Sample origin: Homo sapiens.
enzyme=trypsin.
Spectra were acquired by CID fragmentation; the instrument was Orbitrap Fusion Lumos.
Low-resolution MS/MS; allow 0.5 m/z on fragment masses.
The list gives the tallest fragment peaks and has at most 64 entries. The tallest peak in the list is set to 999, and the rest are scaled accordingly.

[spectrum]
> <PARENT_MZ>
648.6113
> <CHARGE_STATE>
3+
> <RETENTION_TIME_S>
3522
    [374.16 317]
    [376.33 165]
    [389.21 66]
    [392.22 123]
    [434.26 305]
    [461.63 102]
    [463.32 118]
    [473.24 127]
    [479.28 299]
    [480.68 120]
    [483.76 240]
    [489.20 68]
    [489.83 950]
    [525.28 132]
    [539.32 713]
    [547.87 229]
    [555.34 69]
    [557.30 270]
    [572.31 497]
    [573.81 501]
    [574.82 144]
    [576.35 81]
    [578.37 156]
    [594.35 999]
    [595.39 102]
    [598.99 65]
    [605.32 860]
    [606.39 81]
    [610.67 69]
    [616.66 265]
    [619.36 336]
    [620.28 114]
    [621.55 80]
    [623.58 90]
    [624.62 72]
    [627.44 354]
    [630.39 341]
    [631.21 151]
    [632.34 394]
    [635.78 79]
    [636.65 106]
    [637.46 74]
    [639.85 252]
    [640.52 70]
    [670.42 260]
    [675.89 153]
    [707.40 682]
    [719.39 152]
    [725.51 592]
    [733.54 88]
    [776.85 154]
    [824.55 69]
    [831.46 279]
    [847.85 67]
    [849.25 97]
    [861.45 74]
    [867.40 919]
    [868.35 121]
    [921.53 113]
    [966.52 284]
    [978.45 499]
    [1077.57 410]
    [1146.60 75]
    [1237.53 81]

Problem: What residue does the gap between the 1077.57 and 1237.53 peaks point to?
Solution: A residue mass of 160.03, that of cysteine (C) with carbamidomethylation, matches the observed gap of 159.96.

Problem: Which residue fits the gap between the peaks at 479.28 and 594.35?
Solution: They sit 115.07 apart, and that matches aspartate (D) (residue mass 115.03).

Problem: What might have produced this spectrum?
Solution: [+229.1629]-DMEPEM[+15.9949]VC[+57.0215]IDSC[+57.0215]GR - 0.99

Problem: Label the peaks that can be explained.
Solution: y5 594.35 | y7 867.40 | b3 605.32 | b7(2+) 539.32 | y6 707.40 | b6 978.45 | b7 1077.57 | b8(2+) 619.36 | y3-H2O 374.16 | y7(2+) 434.26 | y4 479.28 | y8 966.52 | b5 831.46 | y9(2+) 557.30 | y11(2+) 670.42 | y8(2+) 483.76 | b11(2+) 776.85 | b9(2+) 675.89 | y3 392.22 | y7+i 868.35 | y5+i 595.39 | b10(2+) 733.54 | y5-H2O 576.35 | b3+i 606.39 | b8 1237.53 | b12-H2O(2+) 847.85

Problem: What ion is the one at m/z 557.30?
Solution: The identity of the m/z 557.30 peak is y9(2+): the last 9 residues (MVCIDSCGR), charge 2+.

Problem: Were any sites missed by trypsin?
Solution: Count: 0.

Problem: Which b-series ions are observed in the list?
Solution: b3, b5, b6, b7, b8, b9, b10 and b11.

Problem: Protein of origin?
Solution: Exosome complex component RRP40 (EXOSC3, Q9NQT5), residues 173 to 186.